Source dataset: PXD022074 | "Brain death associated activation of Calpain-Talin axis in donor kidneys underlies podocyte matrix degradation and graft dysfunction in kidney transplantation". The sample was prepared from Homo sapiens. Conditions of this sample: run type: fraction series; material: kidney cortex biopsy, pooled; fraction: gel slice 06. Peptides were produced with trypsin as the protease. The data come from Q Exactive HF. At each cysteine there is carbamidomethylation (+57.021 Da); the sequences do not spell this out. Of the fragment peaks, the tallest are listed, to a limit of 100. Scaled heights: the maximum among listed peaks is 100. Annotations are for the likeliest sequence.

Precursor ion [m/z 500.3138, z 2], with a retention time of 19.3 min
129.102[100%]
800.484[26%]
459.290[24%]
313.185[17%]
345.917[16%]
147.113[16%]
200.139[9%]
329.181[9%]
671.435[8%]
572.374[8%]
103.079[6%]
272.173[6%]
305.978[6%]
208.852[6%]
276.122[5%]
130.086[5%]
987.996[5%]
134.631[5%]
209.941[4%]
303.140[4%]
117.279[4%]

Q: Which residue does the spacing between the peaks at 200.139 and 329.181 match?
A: Spacing 129.042 -> glutamate (E), residue mass 129.043.

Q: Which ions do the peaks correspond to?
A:
147.113 → y1+ +K
459.290 → y4+ +PSK
572.374 → y5+ +L
671.435 → y6+ +V
800.484 → y7+ +E
200.139 → b2+ +AK
329.181 → b3+ +E
129.102 → y1-H2O+
130.086 → y1-NH3+
313.185 → int(PSK)

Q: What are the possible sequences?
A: AKEVLPSKK
Assignment confidence: firm

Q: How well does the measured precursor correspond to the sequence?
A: By calculation the m/z is 500.3135, which means an error of +0.6 ppm.

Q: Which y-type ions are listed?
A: y1, y4, y5, y6 and y7.